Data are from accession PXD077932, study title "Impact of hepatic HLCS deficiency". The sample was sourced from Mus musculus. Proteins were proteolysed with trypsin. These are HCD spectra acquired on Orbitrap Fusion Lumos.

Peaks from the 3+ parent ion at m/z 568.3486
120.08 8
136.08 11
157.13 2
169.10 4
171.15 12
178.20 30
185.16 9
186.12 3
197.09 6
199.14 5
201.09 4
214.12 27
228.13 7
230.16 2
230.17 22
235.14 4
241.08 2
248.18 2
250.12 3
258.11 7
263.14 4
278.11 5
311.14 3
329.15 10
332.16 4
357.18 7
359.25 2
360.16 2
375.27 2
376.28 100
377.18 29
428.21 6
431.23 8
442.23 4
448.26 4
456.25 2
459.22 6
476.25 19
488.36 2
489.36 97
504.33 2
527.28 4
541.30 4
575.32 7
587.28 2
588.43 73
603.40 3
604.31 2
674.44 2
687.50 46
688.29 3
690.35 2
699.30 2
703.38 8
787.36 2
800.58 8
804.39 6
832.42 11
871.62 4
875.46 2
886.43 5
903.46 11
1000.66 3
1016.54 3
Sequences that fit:
  VNYVVQEAIVVIK[+229.1629], probability 99%
Explained intensity: 84%
Cleavages seen: 11 of 12
Protein match: AP-1 complex subunit beta-1 (Ap1b1, O35643)
Location: 403-415
Observed mass: 1702.024 Da
Order not fixed by the main ion series: V1-N2
Explained peaks:
120.08 8 none
136.08 11 imm(Y)
157.13 2 none
169.10 4 none
171.15 12 int VV-CO
178.20 30 none
185.16 9 none
186.12 3 a2
197.09 6 b2-NH3
199.14 5 int VV
201.09 4 int EA
214.12 27 b2
228.13 7 int VQ
230.16 2 none
230.17 22 tag ion
235.14 4 int YV-CO
241.08 2 none
248.18 2 none
250.12 3 int NY-CO
258.11 7 int QE
263.14 4 int YV
278.11 5 int NY
311.14 3 int QEA-H2O
329.15 10 int QEA
332.16 4 none
357.18 7 int VQE
359.25 2 y1-NH3
360.16 2 b3-NH3
375.27 2 none
376.28 100 y1
377.18 29 b3
428.21 6 int VQEA
431.23 8 none
442.23 4 int QEAI
448.26 4 a4
456.25 2 int VVQE
459.22 6 b4-NH3
476.25 19 b4
488.36 2 none
489.36 97 y2
504.33 2 none
527.28 4 none
541.30 4 none
575.32 7 b5
587.28 2 none
588.43 73 y3
603.40 3 none
604.31 2 none
674.44 2 none
687.50 46 y4
688.29 3 none
690.35 2 none
699.30 2 none
703.38 8 b6
787.36 2 none
800.58 8 y5
804.39 6 none
832.42 11 b7
871.62 4 y6
875.46 2 a8
886.43 5 b8-NH3
903.46 11 b8
1000.66 3 y7
1016.54 3 b9